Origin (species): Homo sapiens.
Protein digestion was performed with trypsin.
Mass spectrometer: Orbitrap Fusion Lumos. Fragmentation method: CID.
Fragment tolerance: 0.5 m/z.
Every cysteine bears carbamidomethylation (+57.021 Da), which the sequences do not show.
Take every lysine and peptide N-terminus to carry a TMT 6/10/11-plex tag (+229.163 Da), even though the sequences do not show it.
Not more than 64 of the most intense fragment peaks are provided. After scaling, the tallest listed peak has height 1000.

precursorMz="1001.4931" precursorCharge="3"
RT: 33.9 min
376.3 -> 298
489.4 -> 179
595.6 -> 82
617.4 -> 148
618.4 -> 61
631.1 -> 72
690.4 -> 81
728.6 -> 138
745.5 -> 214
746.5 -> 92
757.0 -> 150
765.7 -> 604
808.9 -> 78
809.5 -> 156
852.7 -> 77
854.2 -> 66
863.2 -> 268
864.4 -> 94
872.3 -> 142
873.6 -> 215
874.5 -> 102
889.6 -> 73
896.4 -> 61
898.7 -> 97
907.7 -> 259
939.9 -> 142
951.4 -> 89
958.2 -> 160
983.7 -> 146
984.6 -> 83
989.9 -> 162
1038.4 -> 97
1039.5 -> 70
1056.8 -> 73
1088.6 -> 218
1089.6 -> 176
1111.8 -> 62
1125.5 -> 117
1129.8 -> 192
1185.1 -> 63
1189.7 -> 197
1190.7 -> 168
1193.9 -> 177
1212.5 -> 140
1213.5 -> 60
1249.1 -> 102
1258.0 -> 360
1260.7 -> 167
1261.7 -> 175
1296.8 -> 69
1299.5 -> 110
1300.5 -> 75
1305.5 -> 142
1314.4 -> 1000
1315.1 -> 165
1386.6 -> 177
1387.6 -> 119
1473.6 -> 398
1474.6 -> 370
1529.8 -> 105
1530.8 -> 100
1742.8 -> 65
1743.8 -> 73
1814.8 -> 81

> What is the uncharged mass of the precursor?
First m/z − 1.00728, then × 3: 3001.457 Da.

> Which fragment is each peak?
376.3 y1 +K, 489.4 y2 +L, 617.4 y3 +Q, 745.5 y4 +Q, 873.6 y5 +Q, 1088.6 y7 +SQ, 1189.7 y8 +T, 595.6 y8++, 1260.7 y9 +A, 631.1 y9++, 1529.8 y12 +PTA, 765.7 y12++, 808.9 y13++ +S, 852.7 y14++ +S, 896.4 y15++ +S, 939.9 y16++ +S, 690.4 b4, 951.4 b7 +SSS, 1038.4 b8 +S, 1125.5 b9 +S, 1212.5 b10 +S, 1299.5 b11 +S, 1386.6 b12 +S, 1473.6 b13 +S, 1742.8 b16 +PTA, 872.3 b16++, 907.7 b17++ +A, 958.2 b18++ +T, 1129.8 b21++ +SQQ, 1193.9 b22++ +Q, 1258.0 b23++ +Q, 1314.4 b24++ +L, 898.7 b17-H2O++, 618.4 y3 isotope, 746.5 y4 isotope, 874.5 y5 isotope, 1039.5 b8 isotope, 1089.6 y7 isotope, 1190.7 y8 isotope, 1213.5 b10 isotope, 1300.5 b11 isotope, 1387.6 b12 isotope, 1474.6 b13 isotope, 1530.8 y12 isotope, 1743.8 b16 isotope

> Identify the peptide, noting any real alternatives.
1. MAEESSSSSSSSSPTAATSQQQQLK [secure, 99%]